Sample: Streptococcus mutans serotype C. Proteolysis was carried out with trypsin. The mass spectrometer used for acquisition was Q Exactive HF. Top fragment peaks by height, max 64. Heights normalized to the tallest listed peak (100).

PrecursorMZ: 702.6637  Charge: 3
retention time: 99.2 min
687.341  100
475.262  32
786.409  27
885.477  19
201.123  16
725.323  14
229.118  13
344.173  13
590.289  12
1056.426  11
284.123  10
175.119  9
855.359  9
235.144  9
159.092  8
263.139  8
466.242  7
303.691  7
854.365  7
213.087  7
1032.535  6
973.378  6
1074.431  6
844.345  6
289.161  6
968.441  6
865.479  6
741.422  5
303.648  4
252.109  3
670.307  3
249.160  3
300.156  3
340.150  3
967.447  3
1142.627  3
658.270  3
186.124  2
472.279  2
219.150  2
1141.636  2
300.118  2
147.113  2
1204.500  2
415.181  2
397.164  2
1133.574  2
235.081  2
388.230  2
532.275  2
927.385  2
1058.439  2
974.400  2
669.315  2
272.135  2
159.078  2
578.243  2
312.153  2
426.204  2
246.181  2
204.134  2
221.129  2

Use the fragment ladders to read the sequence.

Neutral precursor mass: 2104.969 Da, from m/z 702.6637 at charge 3+.

y series, C-terminal residue first, counted from water plus a proton (19.018):
y1 175.119: +156.101 = R
y? 289.161: +114.042 = a mass that would fit N, or G + G
y? 388.230: +99.069 = V
y? 475.262: +87.032 = S
y? 590.289: +115.027 = D
y? 687.341: +97.052 = P
y? 786.409: +99.068 = V
y? 885.477: +99.068 = V
y? 1032.535: +147.058 = F
Going from the last y ion to the whole peptide (MH+): 1073.44 = an unassigned stretch

The b ions, taken from the N-terminus, build up from a proton (1.007):
b2 229.118: +228.111 = a gap consistent with D + L/I, or E + V, or M + P
b3 300.156: +71.038 = A
b4 415.181: +115.025 = D
b? 658.270: +243.089 = a gap consistent with D + Q, or E + N, or G + W
b? 844.345: +186.075 = W
b? 973.378: +129.033 = E
b? 1074.431: +101.053 = T

What the steps support is [228.111]AD[243.089]WETFVVPDSV[114.042]R; they leave the rest open.

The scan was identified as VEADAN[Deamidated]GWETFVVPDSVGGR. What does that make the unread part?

228.111 = VE (calculated 228.111)
243.089 = AN[Deamidated]G (calculated 243.086)
114.042 = GG (calculated 114.043)
Calculated mass 2104.970 Da; observed 2104.969 Da.

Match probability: 0.95
Identified fragments:
y1: 175.119
y3: 289.161
y4: 388.230
y5: 475.262
y6: 590.289
y7: 687.341
y7²⁺: 344.173
y8: 786.409
y9: 885.477
y10: 1032.535
b2: 229.118
b3: 300.156
b4: 415.181
b7: 658.270
b8: 844.345
b9: 973.378
b10: 1074.431
y3-NH3: 272.135
y7-NH3: 670.307
b10-H2O: 1056.426
a2: 201.123
internal PD: 213.087
internal PDS: 300.118
internal VPD: 312.153
immonium W: 159.092